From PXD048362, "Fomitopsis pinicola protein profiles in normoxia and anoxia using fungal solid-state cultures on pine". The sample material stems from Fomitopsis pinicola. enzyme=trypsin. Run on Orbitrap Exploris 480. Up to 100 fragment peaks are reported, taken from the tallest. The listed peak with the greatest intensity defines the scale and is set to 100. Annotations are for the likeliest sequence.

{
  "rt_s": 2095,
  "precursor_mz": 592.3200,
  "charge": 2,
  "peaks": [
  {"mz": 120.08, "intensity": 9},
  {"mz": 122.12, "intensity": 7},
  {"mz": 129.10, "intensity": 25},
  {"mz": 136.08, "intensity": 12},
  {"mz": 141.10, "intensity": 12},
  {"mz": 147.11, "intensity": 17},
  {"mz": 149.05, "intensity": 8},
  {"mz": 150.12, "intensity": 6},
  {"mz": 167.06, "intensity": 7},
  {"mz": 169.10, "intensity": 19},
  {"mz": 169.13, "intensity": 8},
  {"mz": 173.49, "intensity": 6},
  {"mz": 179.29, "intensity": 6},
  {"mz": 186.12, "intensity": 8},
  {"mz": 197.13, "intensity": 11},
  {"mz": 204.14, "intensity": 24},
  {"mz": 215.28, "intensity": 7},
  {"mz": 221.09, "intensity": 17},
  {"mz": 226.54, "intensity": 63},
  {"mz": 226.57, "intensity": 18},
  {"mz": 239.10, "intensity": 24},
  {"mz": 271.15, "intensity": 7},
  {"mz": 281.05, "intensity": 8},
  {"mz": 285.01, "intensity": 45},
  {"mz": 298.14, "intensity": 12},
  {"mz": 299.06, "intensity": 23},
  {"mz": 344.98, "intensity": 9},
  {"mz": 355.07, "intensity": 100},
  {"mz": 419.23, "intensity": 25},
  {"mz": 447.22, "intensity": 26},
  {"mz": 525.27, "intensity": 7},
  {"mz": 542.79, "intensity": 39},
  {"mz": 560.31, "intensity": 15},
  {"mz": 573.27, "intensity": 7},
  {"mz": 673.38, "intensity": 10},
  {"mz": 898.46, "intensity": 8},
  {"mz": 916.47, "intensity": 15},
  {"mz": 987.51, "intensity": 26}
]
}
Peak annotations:
ion	m/z
y1 +K	147.11
y2 +G	204.14
y5 +GGE	447.22
y6 +I	560.31
y7 +I	673.38
y9 +EN	916.47
y10 +A	987.51
y11++ +P	542.79
b2 +VP	197.13
y1-H2O	129.10
y9-H2O	898.46
a2	169.13
internal PAE	298.14
internal PAENI	525.27
Likeliest peptide: VPAENIIGGEGK
Match confidence: 99%
Molecular formula: C51H86N14O18 | Calculated monoisotopic mass: 1182.6245 Da | Intensity explained: 35% | Backbone bonds with an ion: 8 of 11 | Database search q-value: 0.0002 | Measured neutral mass: 1182.625 Da | Stretches of unproven order: E4-N5, G8-E10